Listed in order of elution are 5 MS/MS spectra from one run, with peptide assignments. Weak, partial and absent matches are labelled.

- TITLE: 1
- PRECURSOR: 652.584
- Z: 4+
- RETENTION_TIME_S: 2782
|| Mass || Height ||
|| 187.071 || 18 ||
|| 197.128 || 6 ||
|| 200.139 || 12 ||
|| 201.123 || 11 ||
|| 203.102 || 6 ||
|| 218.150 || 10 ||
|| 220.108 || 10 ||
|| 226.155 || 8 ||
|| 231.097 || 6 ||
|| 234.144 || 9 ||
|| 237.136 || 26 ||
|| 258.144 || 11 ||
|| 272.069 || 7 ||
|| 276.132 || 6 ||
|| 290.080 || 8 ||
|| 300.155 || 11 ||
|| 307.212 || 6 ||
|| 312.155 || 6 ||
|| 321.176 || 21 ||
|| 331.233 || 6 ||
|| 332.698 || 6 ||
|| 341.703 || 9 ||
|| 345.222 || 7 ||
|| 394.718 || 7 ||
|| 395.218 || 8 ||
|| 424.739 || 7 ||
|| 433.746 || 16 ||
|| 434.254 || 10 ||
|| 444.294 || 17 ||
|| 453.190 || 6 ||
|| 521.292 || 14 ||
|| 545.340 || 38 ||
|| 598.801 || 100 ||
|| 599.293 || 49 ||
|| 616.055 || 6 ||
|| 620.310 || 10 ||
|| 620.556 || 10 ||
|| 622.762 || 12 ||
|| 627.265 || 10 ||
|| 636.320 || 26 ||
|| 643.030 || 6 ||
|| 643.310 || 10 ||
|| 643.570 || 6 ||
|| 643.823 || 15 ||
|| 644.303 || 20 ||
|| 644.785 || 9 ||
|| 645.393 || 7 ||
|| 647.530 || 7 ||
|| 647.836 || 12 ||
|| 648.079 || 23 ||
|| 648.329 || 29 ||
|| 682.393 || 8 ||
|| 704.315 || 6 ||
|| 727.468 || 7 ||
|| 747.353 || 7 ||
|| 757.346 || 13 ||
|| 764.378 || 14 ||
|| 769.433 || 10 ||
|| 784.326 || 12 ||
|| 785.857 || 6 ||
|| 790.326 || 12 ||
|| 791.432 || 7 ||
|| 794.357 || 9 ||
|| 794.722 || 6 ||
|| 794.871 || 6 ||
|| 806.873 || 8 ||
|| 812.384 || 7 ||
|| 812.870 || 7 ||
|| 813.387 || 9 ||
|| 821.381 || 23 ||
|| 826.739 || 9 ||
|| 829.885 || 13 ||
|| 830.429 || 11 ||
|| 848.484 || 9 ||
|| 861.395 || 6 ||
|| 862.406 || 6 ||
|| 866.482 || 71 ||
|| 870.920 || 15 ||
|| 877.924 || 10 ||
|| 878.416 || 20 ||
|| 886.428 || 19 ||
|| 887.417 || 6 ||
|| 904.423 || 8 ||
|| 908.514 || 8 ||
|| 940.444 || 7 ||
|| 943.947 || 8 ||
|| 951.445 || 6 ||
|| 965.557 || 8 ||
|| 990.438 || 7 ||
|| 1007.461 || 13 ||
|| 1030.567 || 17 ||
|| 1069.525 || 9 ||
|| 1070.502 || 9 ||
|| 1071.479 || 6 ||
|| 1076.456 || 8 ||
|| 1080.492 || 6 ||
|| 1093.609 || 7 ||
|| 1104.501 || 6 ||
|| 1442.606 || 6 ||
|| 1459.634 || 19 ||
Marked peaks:
y3 345.22
y4 444.29
y5 545.34
y6 682.39
y6++ 341.70
y7 769.43
y8 866.48
y8++ 433.75
y9 965.56
y10 1093.61
y20+++ 794.72
y21++++ 620.56
b2 226.16
y6-H2O++ 332.70
y8-H2O++ 424.74
b3-H2O 307.21
b13-H2O++ 812.87
b14-H2O++ 862.41
prec-H2O++++ 648.08
prec-NH3++++ 648.33
internal PVD 312.16
Peptide: KPVDEYK(+58.01)DC(+57.02)HLAQVPSHTVVAR
Chance of being right: 30%

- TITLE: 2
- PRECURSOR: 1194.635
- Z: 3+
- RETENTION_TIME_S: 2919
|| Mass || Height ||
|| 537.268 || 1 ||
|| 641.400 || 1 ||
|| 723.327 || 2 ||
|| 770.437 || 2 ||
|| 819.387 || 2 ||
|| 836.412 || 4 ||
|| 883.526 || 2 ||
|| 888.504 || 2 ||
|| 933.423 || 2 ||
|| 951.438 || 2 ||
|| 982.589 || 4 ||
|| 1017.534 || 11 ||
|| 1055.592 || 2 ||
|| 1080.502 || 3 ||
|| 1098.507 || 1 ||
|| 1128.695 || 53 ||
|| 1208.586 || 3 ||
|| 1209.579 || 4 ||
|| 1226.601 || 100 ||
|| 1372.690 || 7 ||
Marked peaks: no ion series assigned
Peptide: no reliable match

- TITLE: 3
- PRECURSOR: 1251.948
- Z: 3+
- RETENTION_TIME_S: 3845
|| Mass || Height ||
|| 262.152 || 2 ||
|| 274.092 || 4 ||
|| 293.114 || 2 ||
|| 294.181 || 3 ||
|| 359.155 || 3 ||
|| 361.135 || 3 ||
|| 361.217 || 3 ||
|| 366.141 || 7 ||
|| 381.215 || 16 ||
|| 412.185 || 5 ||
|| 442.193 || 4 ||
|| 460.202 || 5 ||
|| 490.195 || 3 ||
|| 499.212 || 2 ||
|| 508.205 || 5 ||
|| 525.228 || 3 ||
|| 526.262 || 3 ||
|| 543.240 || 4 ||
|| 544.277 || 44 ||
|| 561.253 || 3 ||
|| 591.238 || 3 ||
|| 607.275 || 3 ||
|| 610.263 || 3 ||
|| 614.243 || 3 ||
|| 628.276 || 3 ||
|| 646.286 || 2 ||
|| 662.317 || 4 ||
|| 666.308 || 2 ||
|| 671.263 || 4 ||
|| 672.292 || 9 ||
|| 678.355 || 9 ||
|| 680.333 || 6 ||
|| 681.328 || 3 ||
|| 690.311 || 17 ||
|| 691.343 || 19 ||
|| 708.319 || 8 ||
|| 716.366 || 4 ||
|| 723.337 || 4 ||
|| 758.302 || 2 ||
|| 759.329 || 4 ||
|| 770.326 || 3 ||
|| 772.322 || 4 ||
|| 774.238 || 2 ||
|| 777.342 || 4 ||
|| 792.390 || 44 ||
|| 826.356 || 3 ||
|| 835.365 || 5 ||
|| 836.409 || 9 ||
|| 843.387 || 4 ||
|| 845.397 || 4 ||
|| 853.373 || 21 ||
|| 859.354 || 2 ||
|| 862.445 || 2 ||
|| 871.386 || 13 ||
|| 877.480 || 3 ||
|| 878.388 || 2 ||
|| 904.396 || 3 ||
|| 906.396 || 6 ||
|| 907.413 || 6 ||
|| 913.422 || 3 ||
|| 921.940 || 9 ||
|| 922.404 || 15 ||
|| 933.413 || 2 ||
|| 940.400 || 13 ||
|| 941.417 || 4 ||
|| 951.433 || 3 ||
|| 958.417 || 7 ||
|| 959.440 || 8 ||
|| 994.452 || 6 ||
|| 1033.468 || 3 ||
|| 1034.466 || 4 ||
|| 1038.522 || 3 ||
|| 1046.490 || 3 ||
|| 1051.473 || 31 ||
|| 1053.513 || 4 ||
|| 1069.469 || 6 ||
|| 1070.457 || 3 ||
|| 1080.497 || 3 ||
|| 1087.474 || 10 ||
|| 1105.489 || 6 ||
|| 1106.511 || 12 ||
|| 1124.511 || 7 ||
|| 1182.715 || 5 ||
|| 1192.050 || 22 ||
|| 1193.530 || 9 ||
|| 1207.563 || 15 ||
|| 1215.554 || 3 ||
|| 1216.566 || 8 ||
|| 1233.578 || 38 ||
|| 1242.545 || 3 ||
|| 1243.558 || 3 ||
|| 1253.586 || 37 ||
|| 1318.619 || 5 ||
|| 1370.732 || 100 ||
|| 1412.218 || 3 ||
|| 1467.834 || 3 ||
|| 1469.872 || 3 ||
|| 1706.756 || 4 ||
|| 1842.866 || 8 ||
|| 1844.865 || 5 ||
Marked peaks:
y2 294.18
y3 381.22
y4 544.28
y5 691.34
y6 792.39
y7 907.41
y8 994.45
y9 1051.47
y4-H2O 526.26
y9-H2O 1033.47
y11-H2O 1233.58
internal VGSD 359.16
internal GSDT 361.14
internal TFY 412.19
y9-H2O isotope 1034.47
Peptide: YNSQNQSNNQFVLYRITEATKTVGSDTFYSFK isolated at M+3
Chance of being right: 75%
Lower-ranked matches: YN(+0.98)SQNQSNNQFVLYRITEATKTVGSDTFYSFK isolated at M+2 (confidence 5%)

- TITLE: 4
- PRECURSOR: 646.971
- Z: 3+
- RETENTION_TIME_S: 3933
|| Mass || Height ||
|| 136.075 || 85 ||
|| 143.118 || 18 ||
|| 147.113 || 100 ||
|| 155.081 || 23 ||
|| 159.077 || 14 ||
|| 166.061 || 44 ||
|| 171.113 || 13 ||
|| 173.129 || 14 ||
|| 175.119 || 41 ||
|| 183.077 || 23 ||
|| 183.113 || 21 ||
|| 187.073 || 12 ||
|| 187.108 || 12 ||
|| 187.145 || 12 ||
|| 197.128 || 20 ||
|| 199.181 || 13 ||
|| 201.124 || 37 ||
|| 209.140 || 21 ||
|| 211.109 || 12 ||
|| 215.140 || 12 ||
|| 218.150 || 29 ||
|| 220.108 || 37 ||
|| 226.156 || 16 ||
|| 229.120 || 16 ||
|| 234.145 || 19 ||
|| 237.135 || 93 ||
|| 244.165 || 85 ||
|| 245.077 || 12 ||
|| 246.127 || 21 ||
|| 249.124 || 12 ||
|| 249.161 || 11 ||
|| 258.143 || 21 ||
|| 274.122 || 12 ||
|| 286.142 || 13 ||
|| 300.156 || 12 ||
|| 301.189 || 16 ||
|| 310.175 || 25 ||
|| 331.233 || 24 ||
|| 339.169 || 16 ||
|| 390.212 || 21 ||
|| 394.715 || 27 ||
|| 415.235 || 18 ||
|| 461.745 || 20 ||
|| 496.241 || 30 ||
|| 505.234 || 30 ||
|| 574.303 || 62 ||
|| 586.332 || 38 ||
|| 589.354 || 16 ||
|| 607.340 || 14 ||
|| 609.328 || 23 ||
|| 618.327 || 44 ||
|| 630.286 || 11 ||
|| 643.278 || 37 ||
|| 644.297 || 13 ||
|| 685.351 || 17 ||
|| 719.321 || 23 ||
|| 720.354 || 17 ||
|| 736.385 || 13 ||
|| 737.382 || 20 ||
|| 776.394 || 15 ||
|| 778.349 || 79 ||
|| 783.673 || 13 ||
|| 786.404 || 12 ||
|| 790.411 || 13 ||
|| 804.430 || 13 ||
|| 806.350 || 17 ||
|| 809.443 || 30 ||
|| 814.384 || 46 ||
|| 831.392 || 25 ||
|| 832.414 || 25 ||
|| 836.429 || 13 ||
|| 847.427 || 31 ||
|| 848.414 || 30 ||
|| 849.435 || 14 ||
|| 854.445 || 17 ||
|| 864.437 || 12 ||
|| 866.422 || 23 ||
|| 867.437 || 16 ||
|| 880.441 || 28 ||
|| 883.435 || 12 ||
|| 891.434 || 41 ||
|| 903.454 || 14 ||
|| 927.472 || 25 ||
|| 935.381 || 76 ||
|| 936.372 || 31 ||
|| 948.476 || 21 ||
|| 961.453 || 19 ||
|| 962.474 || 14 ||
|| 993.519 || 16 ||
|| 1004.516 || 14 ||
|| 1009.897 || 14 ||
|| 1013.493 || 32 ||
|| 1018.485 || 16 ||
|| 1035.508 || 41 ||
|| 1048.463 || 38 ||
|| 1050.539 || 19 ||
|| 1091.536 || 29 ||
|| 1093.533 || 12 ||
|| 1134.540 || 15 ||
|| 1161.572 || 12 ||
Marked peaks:
y1 175.12
y3 390.21
y4 505.23
y5 618.33
y6 778.35
y7 891.43
y8 1004.52
b2 187.07
b5 643.28
b6 806.35
b7 935.38
b8 1048.46
b9 1161.57
a2 159.08
imm(Y) 136.08
Peptide: ADRD(+57.02)QYELLC(+57.02)LDNTR
Chance of being right: 30%
Lower-ranked matches: AD(+57.02)RDQYELLC(+57.02)LDNTR (confidence 30%); (+57.02)-ADRDQYELLC(+57.02)LDNTR (confidence 10%)

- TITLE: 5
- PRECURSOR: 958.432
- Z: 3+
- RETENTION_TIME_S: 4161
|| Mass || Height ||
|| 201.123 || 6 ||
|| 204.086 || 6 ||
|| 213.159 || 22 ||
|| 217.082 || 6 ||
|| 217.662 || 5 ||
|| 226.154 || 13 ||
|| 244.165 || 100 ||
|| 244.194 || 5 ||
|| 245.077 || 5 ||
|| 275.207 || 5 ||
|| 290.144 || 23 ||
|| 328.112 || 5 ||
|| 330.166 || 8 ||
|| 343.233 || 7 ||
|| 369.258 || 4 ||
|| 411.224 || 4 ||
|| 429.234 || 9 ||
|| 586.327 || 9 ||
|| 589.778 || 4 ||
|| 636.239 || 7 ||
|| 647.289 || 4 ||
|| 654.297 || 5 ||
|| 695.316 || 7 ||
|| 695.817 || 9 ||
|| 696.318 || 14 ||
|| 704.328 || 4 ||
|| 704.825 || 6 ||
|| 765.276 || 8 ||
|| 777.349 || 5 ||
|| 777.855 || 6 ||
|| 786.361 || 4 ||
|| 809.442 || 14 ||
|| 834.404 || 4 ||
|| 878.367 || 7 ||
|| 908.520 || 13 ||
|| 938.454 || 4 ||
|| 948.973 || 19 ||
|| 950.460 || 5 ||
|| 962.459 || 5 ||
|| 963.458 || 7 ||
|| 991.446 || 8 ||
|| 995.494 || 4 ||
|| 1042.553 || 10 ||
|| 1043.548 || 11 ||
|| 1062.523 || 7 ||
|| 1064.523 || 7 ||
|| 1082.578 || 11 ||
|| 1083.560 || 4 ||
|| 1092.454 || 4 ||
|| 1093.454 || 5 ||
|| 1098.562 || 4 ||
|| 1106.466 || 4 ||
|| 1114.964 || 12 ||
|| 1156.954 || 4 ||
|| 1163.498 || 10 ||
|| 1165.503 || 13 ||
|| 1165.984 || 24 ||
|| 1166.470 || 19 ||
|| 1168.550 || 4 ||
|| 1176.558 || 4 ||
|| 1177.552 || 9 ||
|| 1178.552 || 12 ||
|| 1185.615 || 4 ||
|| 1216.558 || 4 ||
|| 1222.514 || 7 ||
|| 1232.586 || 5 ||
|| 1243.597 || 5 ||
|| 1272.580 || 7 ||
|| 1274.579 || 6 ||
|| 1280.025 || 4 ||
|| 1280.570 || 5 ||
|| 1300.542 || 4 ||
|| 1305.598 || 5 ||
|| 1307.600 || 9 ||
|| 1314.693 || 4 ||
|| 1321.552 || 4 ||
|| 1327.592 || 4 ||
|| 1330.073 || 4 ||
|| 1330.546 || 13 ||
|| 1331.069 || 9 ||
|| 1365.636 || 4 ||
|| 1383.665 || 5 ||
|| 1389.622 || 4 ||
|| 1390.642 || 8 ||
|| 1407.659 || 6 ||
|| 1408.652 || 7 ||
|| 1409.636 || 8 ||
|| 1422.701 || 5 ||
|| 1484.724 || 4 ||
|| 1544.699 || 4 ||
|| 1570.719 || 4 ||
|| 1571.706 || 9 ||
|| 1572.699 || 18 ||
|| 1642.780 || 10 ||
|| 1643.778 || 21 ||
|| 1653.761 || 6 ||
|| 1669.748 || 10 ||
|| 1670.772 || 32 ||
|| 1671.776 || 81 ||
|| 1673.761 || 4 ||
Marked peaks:
y2 290.14
y5 636.24
y6 765.28
y7 878.37
y8 991.45
y9 1106.47
y10 1163.50
y11 1300.54
y19++ 1166.47
y22++ 1331.07
b2 213.16
b4 429.23
b4-H2O 411.22
Peptide: LVTDLTKVH(+15.99)TEC(+57.02)C(+57.02)HGDLLEC(+57.02)ADDR
Chance of being right: 30%
Lower-ranked matches: LVTDLTKVHTEC(+57.02)C(+57.02)H(+15.99)GDLLEC(+57.02)ADDR (confidence 5%)

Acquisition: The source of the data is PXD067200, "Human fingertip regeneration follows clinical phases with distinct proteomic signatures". The sample analysed here came from Homo sapiens. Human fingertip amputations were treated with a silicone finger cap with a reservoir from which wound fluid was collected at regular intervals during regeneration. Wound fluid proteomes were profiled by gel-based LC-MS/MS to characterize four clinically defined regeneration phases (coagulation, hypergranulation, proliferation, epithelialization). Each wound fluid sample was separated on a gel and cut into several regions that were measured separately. Sample details: material: wound fluid; clinical group: fingertip amputation wound; treatment: silicone finger cap. Protein digestion was performed with trypsin. Mass spectrometer used: Q Exactive HF.